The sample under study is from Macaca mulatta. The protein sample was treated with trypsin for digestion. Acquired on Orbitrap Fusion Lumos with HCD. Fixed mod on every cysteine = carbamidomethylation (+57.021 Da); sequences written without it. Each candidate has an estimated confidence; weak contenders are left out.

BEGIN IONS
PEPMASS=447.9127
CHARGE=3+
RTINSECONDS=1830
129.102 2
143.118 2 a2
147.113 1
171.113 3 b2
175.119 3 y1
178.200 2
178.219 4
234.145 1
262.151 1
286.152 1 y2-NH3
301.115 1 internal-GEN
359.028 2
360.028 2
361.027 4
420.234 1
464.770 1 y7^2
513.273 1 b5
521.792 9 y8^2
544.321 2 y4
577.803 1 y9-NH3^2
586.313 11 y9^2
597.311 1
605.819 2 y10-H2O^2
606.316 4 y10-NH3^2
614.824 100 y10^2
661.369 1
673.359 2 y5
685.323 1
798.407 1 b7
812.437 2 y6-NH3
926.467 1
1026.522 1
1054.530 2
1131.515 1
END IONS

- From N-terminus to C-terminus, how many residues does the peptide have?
  It contains 11 residues.

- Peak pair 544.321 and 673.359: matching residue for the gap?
  A gap of 129.038 fits glutamate (E), residue mass 129.043.

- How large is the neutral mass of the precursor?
  1340.716 Da, the result of (m/z minus 1.00728) times 3.

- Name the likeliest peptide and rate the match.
  1. IGENVRELQQR: very strong, 99%

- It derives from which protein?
  Apolipoprotein A-IV (APOA4, F7FQN6), residues 124 to 134 (other genes whose proteins hold it: 1).

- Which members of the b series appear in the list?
  b2, b5 and b7.

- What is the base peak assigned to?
  m/z 614.824 is identified as y10^2, representing the last 10 residues (GENVRELQQR), charge 2+.